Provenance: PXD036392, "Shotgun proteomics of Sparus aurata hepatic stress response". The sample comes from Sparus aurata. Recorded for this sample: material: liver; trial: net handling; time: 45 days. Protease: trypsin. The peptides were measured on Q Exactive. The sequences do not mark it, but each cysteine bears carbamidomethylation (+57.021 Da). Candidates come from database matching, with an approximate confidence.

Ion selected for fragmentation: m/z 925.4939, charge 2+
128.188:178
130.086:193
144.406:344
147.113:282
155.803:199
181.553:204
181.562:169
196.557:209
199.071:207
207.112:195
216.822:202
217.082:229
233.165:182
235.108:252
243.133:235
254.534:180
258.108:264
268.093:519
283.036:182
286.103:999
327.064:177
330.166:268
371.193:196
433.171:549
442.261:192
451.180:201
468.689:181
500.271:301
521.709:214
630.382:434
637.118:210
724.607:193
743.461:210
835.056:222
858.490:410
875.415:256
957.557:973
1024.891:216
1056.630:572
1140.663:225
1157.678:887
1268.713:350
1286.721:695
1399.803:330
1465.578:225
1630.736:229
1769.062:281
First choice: DTSFLETVVDIIQELK 99%
Calculated mass: 1848.9721 Da | Explained intensity: 65% | Bond coverage: 10 of 15 | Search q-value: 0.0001 | Protein match: Pyridoxal kinase (PDXK, A0A671XFZ4) | Location: 96-111 | Measured neutral mass: 1848.973 Da | Order not shown by the fragments: D1-T2, S3-F4, I12-L15
Labelled peaks:
128.188:178 (unassigned)
130.086:193 (y1-NH3+)
144.406:344 (unassigned)
147.113:282 (y1+)
155.803:199 (unassigned)
181.553:204 (unassigned)
181.562:169 (unassigned)
196.557:209 (unassigned)
199.071:207 (b2-H2O+)
207.112:195 (int. SF-CO)
216.822:202 (unassigned)
217.082:229 (b2+)
233.165:182 (unassigned)
235.108:252 (int. SF)
243.133:235 (int. LE)
254.534:180 (unassigned)
258.108:264 (int. QE)
268.093:519 (unassigned)
283.036:182 (unassigned)
286.103:999 (b3-H2O+)
327.064:177 (unassigned)
330.166:268 (int. ETV)
371.193:196 (int. IQE)
433.171:549 (b4-H2O+)
442.261:192 (unassigned)
451.180:201 (b4+)
468.689:181 (unassigned)
500.271:301 (y4-NH3+)
521.709:214 (unassigned)
630.382:434 (y5+)
637.118:210 (unassigned)
724.607:193 (unassigned)
743.461:210 (y6+)
835.056:222 (unassigned)
858.490:410 (y7+)
875.415:256 (b8-H2O+)
957.557:973 (y8+)
1024.891:216 (unassigned)
1056.630:572 (y9+)
1140.663:225 (unassigned)
1157.678:887 (y10+)
1268.713:350 (y11-H2O+)
1286.721:695 (y11+)
1399.803:330 (y12+)
1465.578:225 (unassigned)
1630.736:229 (unassigned)
1769.062:281 (unassigned)